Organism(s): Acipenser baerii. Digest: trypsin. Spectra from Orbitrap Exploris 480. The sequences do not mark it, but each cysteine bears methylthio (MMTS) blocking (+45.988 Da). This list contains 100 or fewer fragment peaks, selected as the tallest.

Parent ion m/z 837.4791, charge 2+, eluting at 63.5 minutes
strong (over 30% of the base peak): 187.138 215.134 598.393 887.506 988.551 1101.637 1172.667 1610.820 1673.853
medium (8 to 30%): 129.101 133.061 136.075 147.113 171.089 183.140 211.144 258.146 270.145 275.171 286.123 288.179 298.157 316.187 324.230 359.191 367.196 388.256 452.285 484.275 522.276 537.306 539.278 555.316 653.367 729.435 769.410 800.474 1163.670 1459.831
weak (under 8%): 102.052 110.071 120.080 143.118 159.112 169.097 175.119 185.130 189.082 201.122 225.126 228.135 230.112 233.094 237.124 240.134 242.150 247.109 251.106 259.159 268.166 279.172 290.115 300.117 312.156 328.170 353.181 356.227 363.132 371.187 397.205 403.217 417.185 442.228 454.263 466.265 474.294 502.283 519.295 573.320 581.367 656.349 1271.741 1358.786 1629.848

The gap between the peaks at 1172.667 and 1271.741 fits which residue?
With a residue mass of 99.068, valine (V) matches the gap of 99.074.

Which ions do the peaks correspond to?
129.101 y(1)-H2O, 147.113 y(1), 185.130 int AL, 211.144 int PI, 242.150 int IQ, 258.146 y(2)-NH3, 275.171 y(2), 290.115 int SAM, 316.187 b(3), 324.230 int PII, 359.191 int TSVA, 388.256 y(3), 403.217 b(4), 452.285 int PIIQ, 474.294 a(5), 484.275 b(5)-H2O, 502.283 b(5), 555.316 b(6)-H2O, 573.320 b(6), 581.367 y(5)-NH3, 598.393 y(5), 729.435 y(6), 800.474 y(7), 887.506 y(8), 988.551 y(9), 1101.637 y(10), 1172.667 y(11), 1271.741 y(12), 1358.786 y(13), 1459.831 y(14)

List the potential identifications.
TITSVALTSAMPIIQK
Match probability: 99%

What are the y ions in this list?
y1, y2, y3, y5, y6, y7, y8, y9, y10, y11, y12, y13 and y14.

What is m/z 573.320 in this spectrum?
Peak m/z 573.320 -> b(6): the first 6 residues (TITSVA), charge 1+.

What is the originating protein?
Perilipin-2 (EOD39_11075, A0A662YSV9, Acipenser ruthenus), residues 56 to 71 (not unique: other genes encoding it, 2).

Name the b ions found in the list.
b3, b4, b5 and b6.